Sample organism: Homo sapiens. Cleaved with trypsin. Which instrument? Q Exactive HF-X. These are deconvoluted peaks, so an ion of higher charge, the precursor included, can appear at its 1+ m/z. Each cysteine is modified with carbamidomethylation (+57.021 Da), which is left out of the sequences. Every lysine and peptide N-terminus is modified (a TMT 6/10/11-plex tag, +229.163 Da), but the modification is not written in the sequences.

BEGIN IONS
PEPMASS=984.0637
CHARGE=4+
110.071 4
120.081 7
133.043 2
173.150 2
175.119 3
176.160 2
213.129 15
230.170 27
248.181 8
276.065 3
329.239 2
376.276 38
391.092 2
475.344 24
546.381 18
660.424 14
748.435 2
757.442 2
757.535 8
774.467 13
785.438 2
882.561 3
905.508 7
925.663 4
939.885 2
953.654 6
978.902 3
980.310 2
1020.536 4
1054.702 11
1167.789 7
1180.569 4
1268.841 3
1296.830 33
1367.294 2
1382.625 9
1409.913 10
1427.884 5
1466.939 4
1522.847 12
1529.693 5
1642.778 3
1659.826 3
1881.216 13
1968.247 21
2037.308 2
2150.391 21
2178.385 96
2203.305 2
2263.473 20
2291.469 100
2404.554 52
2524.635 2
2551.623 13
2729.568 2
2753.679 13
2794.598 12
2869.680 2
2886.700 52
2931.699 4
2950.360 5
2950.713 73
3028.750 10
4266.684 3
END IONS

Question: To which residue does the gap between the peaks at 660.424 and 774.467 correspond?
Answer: The gap comes to 114.043. The residue that fits is asparagine (N), residue mass 114.043.

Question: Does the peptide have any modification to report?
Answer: None to report.

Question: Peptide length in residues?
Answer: 28 residues.

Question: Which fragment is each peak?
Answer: 120.081 = immonium F | 133.043 = immonium C(cam) | 230.170 = cleaved tag | 276.065 = int. DC | 376.276 = y1 | 391.092 = int. DCD | 475.344 = y2 | 546.381 = y3 | 660.424 = y4 | 757.442 = y5-17 | 757.535 = b3 | 774.467 = y5 | 905.508 = y6 | 925.663 = a5 | 953.654 = b5 | 1020.536 = y7 | 1054.702 = b6 | 1167.789 = b7 | 1180.569 = y8 | 1268.841 = a8 | 1296.830 = b8 | 1382.625 = y10 | 1409.913 = b9 | 1466.939 = b10 | 1529.693 = y11 | 1642.778 = y12 | 1881.216 = b12 | 1968.247 = b13 | 2150.391 = a15 | 2178.385 = b15 | 2263.473 = a16 | 2291.469 = b16 | 2404.554 = b17 | 2551.623 = b18 | 2753.679 = b20 | 3028.750 = b22

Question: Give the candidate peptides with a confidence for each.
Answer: GIKPVTLELGGKSPLIIFSDCDMNNAVK (very strong, 99%)

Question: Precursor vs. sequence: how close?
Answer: From the calculated m/z, 984.0645, an error of -0.9 ppm follows.

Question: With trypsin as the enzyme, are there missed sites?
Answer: 1 (after K12).